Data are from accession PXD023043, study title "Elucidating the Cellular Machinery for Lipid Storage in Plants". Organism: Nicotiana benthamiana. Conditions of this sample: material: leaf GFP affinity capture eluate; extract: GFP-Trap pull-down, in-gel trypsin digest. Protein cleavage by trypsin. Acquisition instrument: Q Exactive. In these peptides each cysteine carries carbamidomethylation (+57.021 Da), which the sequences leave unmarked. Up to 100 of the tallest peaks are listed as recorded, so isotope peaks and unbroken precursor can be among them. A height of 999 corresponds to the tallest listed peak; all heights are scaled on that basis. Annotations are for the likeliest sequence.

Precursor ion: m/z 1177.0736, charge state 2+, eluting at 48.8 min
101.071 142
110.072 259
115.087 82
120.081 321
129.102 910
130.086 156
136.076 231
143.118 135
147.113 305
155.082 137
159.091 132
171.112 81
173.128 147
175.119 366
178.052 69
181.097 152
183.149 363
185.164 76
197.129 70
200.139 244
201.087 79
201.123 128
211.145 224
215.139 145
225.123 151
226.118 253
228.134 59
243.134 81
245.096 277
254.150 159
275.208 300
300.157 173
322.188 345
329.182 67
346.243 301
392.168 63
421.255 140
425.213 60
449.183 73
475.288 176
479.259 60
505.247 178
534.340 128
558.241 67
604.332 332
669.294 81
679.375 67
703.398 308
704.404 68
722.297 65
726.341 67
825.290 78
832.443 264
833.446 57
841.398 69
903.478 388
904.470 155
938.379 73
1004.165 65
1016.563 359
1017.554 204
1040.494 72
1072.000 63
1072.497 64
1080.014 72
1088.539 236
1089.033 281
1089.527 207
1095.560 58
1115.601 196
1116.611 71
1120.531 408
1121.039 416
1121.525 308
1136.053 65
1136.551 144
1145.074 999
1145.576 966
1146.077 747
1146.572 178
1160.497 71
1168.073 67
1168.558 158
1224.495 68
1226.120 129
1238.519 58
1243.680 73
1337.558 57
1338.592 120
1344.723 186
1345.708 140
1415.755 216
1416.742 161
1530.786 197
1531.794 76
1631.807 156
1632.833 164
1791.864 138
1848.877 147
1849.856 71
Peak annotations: 147.113 = y(1) +K, 275.208 = y(2) +K, 346.243 = y(3) +A, 475.288 = y(4) +E, 604.332 = y(5) +E, 703.398 = y(6) +V, 832.443 = y(7) +E, 903.478 = y(8) +A, 1016.563 = y(9) +L, 1243.680 = y(11) +QV, 1344.723 = y(12) +T, 1415.755 = y(13) +A, 1530.786 = y(14) +D, 1791.864 = y(16) +CT, 1848.877 = y(17) +G, 1072.000 = y(19)++ +M(+15.99)F, 1120.531 = y(20)++ +P, 211.145 = b(2) +LP, 505.247 = b(4) +M(+15.99)F, 722.297 = b(6) +GC, 938.379 = b(8) +TD, 1238.519 = b(11) +ATQ, 1337.558 = b(12) +V, 129.102 = y(1)-H2O, 130.086 = y(1)-NH3, 1088.539 = y(20)-CH4SO++, 183.149 = a(2), 1145.074 = p-CH4SO++, 1168.073 = p-H2O++, 1168.558 = p-NH3++, 300.157 = internal-AEV, 329.182 = internal-TQV, 449.183 = internal-PM(+15.99)FG, 101.071 = imm. Q, 120.081 = imm. F, 704.404 = y(6) isotope, 833.446 = y(7) isotope, 1072.497 = y(19)++ isotope, 1089.033 = y(20)-CH4SO++ isotope, 1089.527 = y(20)-CH4SO++ 2nd isotope, 1121.039 = y(20)++ isotope, 1145.576 = p-CH4SO++ isotope, 1146.077 = p-CH4SO++ 2nd isotope, 1146.572 = p-CH4SO++ 3rd isotope, 1531.794 = y(14) isotope
Leading candidate: LPM(+15.99)FGCTDATQVLAEVEEAKK [firm, 99%]
Calculated mass: 2352.1341 Da
Intensity explained: 61%
Backbone bonds with an ion: 19 of 20
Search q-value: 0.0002
Observed mass: 2352.133 Da
Residues whose order the peaks leave open: M3-F4